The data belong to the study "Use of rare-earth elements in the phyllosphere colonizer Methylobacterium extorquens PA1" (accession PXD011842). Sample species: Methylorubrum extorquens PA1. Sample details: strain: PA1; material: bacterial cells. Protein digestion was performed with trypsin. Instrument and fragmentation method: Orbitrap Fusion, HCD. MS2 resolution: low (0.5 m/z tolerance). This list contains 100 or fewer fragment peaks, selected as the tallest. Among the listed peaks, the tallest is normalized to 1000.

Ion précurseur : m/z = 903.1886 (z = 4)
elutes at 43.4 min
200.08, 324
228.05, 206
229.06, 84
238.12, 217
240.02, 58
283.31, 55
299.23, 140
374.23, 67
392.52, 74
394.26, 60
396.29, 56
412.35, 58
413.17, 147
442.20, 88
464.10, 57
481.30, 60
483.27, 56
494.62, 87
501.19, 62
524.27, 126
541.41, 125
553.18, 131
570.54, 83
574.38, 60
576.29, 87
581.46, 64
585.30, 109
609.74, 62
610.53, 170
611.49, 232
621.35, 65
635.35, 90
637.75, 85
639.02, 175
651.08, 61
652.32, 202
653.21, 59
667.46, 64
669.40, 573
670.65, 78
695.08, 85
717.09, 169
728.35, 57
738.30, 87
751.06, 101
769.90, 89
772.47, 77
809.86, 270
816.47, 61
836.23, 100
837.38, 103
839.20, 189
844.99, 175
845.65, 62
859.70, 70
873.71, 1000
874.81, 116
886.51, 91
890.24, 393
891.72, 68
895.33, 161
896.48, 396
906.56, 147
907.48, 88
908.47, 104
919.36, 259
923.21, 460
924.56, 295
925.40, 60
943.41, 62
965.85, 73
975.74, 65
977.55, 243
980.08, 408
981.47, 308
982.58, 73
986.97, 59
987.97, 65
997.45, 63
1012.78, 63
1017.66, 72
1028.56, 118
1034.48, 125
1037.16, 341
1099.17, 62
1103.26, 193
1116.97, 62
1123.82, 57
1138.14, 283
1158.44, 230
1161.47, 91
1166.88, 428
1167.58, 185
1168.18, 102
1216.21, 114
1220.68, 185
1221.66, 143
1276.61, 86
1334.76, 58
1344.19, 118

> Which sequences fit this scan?
NLAGGQQPASPGTVGAMNNVGAGQGVGNKPGSDQTSSAK (near certain, 99%)

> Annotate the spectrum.
- a2 or y2-H2O, 200.08
- b2, 228.05
- b3, 299.23
- y4-H2O, 374.23
- b5-NH3, 396.29
- y8^2+, 412.35
- b5, 413.17
- b6-NH3, 524.27
- b6, 541.41
- y12^2+, 610.53
- y6, 621.35
- y13^2+, 639.02
- b7-NH3, 652.32
- b7-NH3 isotope, 653.21
- b7, 669.40
- y15^2+, 717.09
- b9, 837.38
- y18^2+ or y27^3+, 844.99
- y19^2+, 873.71
- y29^3+, 896.48
- b10-H2O, 906.56
- b10-H2O isotope, 907.48
- y20^2+, 923.21
- b10, 924.56
- b10 isotope, 925.40
- y10, 977.55
- y21^2+, 980.08
- y32^3+, 981.47
- y22^2+, 1037.16
- y24^2+, 1138.14
- y25^2+, 1166.88
- b26^2+, 1167.58
- y26^2+, 1216.21
- y13, 1276.61

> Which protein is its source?
Exopolysaccharide production protein YjbE (BK022_15175, A0A1S1P7Y3), residues 55 to 93.

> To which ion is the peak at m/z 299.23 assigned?
That peak, m/z 299.23, is b3: the first 3 residues (NLA), charge 1+.

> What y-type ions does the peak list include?
y6, y8, y10, y12, y13, y15, y19, y20, y21, y22, y24, y25, y26, y29 and y32.